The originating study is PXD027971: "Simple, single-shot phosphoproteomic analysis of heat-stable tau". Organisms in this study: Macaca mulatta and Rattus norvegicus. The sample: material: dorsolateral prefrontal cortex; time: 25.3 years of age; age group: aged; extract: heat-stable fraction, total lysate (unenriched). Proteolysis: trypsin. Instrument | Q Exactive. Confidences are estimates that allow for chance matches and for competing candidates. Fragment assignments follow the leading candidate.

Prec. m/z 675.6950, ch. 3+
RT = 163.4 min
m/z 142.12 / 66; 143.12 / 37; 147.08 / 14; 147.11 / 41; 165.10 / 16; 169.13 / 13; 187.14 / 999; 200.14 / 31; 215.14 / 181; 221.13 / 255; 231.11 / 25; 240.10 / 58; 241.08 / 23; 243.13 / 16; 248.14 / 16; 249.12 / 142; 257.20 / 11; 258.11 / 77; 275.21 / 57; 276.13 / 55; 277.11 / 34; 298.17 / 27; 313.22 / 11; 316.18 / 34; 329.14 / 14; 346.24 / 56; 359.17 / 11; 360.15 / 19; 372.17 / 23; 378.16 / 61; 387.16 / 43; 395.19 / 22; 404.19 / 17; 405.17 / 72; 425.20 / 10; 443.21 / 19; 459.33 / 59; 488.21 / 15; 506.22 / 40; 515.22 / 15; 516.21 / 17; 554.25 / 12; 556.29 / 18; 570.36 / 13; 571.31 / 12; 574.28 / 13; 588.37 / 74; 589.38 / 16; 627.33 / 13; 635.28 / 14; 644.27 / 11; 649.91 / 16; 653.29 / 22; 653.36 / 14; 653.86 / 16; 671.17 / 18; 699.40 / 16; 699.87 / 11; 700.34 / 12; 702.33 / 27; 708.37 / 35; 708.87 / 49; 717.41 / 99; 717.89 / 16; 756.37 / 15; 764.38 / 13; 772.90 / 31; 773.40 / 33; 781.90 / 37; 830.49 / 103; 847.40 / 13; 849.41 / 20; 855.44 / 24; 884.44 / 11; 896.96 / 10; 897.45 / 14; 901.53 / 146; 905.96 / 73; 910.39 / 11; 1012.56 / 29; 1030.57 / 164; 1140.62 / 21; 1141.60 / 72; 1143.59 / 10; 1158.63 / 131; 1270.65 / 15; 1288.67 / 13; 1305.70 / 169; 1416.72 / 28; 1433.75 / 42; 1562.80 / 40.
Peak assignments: y1 (147.11), y2 (275.21), y3 (346.24), y4 (459.33), y5 (588.37), y6 (717.41), y7 (830.49), y8 (901.53), y9 (1030.57), y10 (1158.63), y11 (1305.70), y12 (1433.75), y13 (1562.80), y13++ (781.90), y14++ (855.44), y15++ (905.96), b2 (215.14), b3 (316.18), y2-H2O (257.20), y5-H2O (570.36), y6-H2O (699.40), y9-H2O (1012.56), y10-H2O (1140.62), y10-NH3 (1141.60), y10-NH3++ (571.31), y11-NH3 (1288.67), y12-NH3 (1416.72), y12-H2O++ (708.37), y12-NH3++ (708.87), y13-H2O++ (772.90), y15-H2O++ (896.96), y15-NH3++ (897.45), b3-H2O (298.17), b5-H2O (574.28), b7-H2O (849.41), a2 (187.14), internal AK (200.14), internal TF-CO (221.13), internal TF-H2O (231.11), internal EQ-H2O (240.10), internal LE (243.13), internal QF-CO (248.14), internal TF (249.12), internal EQ (258.11), internal QF (276.13), internal FE (277.11), internal LAK (313.22), internal QEA (329.14), internal TFE-H2O (360.15), internal LEE (372.17), internal TFE (378.16), internal FEQ-H2O (387.16), internal QFQ (404.19), internal FEQ (405.17), internal EALE (443.21), internal TFEQ (506.22), y13-H2O++ M+1 (773.40)
Candidate: TITFEQFQEALEELAKK
Estimated confidence: very likely, 90%
Could also be: none
Modifications: none | Formula: C92H145N21O30 | Theoretical neutral mass: 2024.0466 Da | Precursor mass error: +8.2 ppm | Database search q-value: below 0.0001 | Neutral mass: 2024.063 Da | Order not shown by the fragments: T1-I2